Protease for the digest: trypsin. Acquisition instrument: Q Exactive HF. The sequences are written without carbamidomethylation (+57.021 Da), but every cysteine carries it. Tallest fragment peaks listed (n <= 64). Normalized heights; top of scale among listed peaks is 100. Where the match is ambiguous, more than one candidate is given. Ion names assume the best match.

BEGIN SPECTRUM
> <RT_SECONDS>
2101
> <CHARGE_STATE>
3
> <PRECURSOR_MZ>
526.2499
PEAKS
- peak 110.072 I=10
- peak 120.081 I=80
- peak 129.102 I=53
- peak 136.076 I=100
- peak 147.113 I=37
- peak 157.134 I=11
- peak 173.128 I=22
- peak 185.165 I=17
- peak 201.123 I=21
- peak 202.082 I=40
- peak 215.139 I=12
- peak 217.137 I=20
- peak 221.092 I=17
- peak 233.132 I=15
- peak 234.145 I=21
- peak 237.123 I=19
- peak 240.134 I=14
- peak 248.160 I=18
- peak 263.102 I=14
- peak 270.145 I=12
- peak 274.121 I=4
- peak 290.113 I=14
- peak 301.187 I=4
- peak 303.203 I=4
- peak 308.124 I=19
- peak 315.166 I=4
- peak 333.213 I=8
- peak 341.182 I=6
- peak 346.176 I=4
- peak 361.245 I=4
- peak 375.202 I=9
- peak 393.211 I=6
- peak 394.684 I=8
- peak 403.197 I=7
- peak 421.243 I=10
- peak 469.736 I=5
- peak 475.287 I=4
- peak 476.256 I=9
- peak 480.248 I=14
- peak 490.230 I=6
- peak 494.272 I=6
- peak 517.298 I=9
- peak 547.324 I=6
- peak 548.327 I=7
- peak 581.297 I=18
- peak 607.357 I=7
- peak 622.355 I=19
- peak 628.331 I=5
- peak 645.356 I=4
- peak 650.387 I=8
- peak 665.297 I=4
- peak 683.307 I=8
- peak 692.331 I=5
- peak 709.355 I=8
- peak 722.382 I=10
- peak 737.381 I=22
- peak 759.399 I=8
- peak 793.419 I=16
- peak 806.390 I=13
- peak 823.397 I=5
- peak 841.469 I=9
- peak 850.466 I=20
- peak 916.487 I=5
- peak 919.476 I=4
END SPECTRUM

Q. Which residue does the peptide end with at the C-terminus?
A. K, lysine.

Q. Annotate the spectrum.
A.
| m/z | ion |
|---|---|
| 147.113 | y_1+ |
| 234.145 | y_2+ |
| 333.213 | y_3+ |
| 480.248 | y_4+ |
| 581.297 | y_5+ |
| 709.355 | y_6+ |
| 823.397 | y_7+ |
| 221.092 | b_2+ |
| 308.124 | b_3+ |
| 683.307 | b_6+ |
| 129.102 | y_1-H2O+ |
| 517.298 | y_5-CH4SO+ |
| 645.356 | y_6-CH4SO+ |
| 692.331 | y_6-NH3+ |
| 346.176 | y_6-H2O++ |
| 759.399 | y_7-CH4SO+ |
| 290.113 | b_3-H2O+ |
| 403.197 | b_4-H2O+ |
| 665.297 | b_6-H2O+ |
| 120.081 | immonium F |
| 136.076 | immonium Y |

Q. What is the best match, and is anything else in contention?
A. YGSLFDANQTM(+15.99)VSK
Certainty: confident, 99%

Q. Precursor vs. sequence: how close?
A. Computed m/z 526.2486, giving +2.5 ppm error.

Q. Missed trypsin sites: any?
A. No.

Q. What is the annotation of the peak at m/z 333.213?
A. mz=333.213; ion=y_3+; description=the last 3 residues (VSK), charge 1+

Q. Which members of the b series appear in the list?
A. b2, b3 and b6.